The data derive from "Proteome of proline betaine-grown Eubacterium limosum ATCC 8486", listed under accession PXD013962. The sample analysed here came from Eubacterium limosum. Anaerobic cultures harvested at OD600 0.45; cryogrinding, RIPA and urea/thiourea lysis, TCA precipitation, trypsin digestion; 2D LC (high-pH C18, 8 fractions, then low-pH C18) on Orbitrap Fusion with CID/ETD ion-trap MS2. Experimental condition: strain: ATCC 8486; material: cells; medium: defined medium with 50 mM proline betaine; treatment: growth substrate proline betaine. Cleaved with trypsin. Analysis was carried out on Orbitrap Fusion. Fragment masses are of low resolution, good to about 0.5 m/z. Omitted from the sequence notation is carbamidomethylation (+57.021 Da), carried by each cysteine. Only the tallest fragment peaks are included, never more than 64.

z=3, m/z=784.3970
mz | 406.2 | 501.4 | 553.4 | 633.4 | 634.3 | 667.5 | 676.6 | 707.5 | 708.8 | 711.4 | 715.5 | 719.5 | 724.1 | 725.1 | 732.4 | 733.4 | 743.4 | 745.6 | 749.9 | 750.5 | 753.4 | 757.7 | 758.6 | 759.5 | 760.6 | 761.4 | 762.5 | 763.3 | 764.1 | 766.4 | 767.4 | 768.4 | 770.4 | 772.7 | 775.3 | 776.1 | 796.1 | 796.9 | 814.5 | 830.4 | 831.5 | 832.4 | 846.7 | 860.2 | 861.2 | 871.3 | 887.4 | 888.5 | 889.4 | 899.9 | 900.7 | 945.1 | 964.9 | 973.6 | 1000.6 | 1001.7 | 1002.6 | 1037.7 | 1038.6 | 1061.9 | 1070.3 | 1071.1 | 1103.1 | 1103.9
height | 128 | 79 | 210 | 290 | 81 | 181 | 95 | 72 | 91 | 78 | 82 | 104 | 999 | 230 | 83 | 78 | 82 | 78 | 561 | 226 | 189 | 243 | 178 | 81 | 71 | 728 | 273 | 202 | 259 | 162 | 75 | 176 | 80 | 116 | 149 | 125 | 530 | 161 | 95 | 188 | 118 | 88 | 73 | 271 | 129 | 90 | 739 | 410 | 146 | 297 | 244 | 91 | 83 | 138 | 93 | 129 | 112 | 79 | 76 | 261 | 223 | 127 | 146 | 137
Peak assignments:
  406.2 y4
  553.4 y5
  830.4 y7
  887.4 y8
  1000.6 y9
  796.1 y15^2+
  860.2 y16^2+
  945.1 y18^2+
  1070.3 y20^2+
  633.4 b6
  676.6 b13^2+
  899.9 b17^2+
  973.6 b18^2+
  1037.7 b20^2+
  1103.1 b21^2+
  743.4 b7-H2O
  724.1 b14-H2O^2+
  761.4 b7 or b15^2+
  634.3 b6 13C
  831.5 y7 13C
  888.5 y8 13C
First choice: IVYSGIQPSGTFTIGNYFGAMK 0.99
Formula: C109H163N25O31S | Calculated mass: 2350.1668 Da | Precursor mass error: +1.0 ppm | Matched intensity: 49% | From protein: Tryptophan--tRNA ligase (trpS, A0AAC9W2Z0) | Organism: Eubacterium limosum | Measured neutral mass: 2350.169 Da | Residues whose order the peaks leave open: I1-V2, Y3-S4, G5-I6, P8-T13, N16-Y17, G19-A20